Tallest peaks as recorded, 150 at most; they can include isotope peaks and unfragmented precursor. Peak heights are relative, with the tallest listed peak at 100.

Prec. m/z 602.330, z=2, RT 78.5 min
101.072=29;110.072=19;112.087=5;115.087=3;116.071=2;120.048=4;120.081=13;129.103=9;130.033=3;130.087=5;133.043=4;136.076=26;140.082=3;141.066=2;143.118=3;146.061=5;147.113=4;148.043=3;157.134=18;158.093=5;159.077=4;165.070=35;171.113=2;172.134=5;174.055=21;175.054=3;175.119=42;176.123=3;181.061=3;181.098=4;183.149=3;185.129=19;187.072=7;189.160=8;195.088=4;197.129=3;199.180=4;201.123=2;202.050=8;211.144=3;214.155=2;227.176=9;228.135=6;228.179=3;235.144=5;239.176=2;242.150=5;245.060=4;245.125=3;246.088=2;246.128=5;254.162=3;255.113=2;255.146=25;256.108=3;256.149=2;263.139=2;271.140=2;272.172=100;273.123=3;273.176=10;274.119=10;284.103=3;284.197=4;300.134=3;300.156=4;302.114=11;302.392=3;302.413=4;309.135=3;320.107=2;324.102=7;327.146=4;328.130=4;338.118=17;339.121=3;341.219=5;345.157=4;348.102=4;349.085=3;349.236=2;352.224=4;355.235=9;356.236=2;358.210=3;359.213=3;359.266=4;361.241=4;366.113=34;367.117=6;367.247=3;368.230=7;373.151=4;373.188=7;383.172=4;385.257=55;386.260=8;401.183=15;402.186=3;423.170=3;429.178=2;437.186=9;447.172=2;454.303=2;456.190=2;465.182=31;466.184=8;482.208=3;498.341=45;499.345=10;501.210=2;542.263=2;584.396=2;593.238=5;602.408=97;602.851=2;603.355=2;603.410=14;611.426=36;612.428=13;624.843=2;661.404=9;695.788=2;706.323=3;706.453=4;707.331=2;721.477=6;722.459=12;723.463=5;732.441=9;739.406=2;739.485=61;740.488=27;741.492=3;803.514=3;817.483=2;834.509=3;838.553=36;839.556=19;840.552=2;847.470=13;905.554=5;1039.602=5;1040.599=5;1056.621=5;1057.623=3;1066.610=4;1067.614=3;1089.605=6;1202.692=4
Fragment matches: {"101.072": "Q immonium", "112.087": "R-NH3 immonium", "120.048": "a_1", "158.093": "y_1-NH3", "175.119": "y_1", "176.123": "y_1 isotope", "183.149": "internal IP-CO", "199.180": "internal LL-CO", "211.144": "internal IP", "214.155": "internal QL-CO", "227.176": "internal LL", "228.135": "internal VQ", "228.179": "internal LL isotope", "242.150": "internal QL", "254.162": "y_2-H2O", "255.146": "y_2-NH3", "256.149": "y_2-NH3 isotope", "272.172": "y_2", "273.176": "y_2 isotope", "302.114": "b_2-CH4SO", "338.118": "a_2", "339.121": "a_2 isotope", "341.219": "internal VQL", "348.102": "b_2-H2O", "355.235": "internal QLL", "356.236": "internal QLL isotope", "366.113": "b_2", "367.117": "b_2 isotope", "367.247": "y_3-H2O", "368.230": "y_3-NH3", "385.257": "y_3", "386.260": "y_3 isotope", "401.183": "b_3-CH4SO", "402.186": "b_3-CH4SO isotope", "437.186": "a_3", "447.172": "b_3-H2O", "454.303": "internal VQLL", "465.182": "b_3", "466.184": "b_3 isotope", "498.341": "y_4", "499.345": "y_4 isotope", "593.238": "b_4", "611.426": "y_5", "612.428": "y_5 isotope", "706.323": "b_5", "707.331": "b_5 isotope", "722.459": "y_6-NH3", "723.463": "y_6-NH3 isotope", "739.485": "y_6", "740.488": "y_6 isotope", "741.492": "y_6 2nd isotope", "838.553": "y_7", "839.556": "y_7 isotope", "1039.602": "y_8-NH3", "1040.599": "y_8-NH3 isotope", "1056.621": "y_8", "1057.623": "y_8 isotope"}
Call: M(ox)W(diox)VQLLIPR (prob. 0.90)
Modified residues: oxidation on M1 and dioxidation on W2
Chemical formula: C55H90N14O14S
Calculated mass: 1202.6482 Da
Share of listed intensity explained: 58%
Bonds covered: 8 of 8
Taxon: Homo sapiens
Observed mass: 1202.645 Da
Order taken from the database: none

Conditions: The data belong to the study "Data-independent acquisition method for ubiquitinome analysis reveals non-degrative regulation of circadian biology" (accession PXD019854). Taxonomy: Homo sapiens. Experimental condition: strain: U2OS; material: cells; treatment: MG132 (proteasome inhibitor); dose: 10 µM; time: 4 h; medium: DMEM with 10% fetal bovine serum; extract: diGly (K-ε-GG) antibody enrichment; fraction: pool P1. The enzyme used for digestion was trypsin. Instrument used: Q Exactive. Fragmentation used: HCD.